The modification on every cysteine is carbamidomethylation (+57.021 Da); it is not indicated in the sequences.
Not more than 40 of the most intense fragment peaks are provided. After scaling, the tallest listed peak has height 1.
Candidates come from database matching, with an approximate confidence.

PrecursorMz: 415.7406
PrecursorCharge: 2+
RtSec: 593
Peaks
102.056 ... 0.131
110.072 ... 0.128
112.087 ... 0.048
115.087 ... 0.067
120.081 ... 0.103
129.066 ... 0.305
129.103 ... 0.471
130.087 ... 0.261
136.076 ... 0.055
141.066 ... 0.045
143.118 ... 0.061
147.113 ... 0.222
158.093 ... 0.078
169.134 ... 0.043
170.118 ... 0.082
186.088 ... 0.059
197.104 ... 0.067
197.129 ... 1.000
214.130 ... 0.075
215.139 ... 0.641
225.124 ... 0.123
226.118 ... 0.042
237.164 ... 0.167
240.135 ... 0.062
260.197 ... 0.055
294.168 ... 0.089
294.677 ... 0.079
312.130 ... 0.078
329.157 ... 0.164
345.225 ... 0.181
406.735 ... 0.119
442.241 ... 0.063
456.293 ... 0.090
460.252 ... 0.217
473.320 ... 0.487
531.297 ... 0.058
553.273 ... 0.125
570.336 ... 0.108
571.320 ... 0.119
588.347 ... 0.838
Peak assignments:
147.11	y1+
260.20	y2+
473.32	y4+
237.16	y4++
588.35	y5+
294.68	y5++
129.10	y1-H2O+
130.09	y1-NH3+
456.29	y4-NH3+
570.34	y5-H2O+
571.32	y5-NH3+
225.12	b2-H2O+
553.27	b5-H2O+
102.06	a1+
215.14	a2+
406.74	precursor-H2O++
214.13	int(GR)
329.16	int(DGR)
442.24	int(IDGR)
112.09	imm R-NH3
ID: EIDGRLK
Reliability: 0.98
Mods: none; Chemical formula: C35H63N11O12; Theoretical neutral mass: 829.4658 Da; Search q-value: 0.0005

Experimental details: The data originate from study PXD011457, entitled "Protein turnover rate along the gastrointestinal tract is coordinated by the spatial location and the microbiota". organism=Mus musculus. Conditions of this sample: fraction: SAX fraction pH 11. Proteins were proteolysed with trypsin. The method of fragmentation was HCD.